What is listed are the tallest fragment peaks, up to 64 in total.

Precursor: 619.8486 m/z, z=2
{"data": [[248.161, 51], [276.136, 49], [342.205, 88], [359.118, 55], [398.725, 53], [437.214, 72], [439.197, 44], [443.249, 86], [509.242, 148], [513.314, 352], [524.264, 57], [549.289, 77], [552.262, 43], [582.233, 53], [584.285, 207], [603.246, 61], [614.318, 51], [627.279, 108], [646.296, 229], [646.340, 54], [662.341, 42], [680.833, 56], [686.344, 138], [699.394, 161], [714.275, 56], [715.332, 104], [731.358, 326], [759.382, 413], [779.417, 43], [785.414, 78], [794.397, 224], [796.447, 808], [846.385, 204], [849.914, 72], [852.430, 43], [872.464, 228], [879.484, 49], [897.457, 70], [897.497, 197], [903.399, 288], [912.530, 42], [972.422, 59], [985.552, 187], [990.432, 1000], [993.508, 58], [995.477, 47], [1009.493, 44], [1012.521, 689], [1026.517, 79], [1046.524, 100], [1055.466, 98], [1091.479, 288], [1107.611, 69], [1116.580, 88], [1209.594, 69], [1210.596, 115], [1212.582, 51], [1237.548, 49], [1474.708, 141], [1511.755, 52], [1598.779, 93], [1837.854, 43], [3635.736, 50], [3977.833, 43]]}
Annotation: y4 = 513.314, y5 +W = 699.394, y6 +P = 796.447, y6 2+ = 398.725, y7 +T = 897.497, y8 +D = 1012.521, b3 +ILD = 342.205, b4 +T = 443.249, y6-NH3 = 779.417, y7-H2O = 879.484
Assignment: ILDTPWPLQR
Confidence: high, 99%
Elemental formula: C58H91N15O15
Explained intensity: 28%
Backbone bonds with an ion: 5 of 9
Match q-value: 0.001
Observed mass: 1237.683 Da
Residues the ladder does not order: P7-R10
Probably co-isolated: WASTSIYNFVHSVDTK (3+), giving y2 = 248.161, y5 = 549.289, y6 = 686.344, y7 = 785.414, y9 = 1046.524, y10 = 1209.594

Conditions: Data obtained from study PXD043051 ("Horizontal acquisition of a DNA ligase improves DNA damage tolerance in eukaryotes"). The sample comes from Adineta vaga. Sample conditions: material: whole animal soluble protein extract. Proteolytic enzyme: trypsin. The peptides were measured on timsTOF Pro.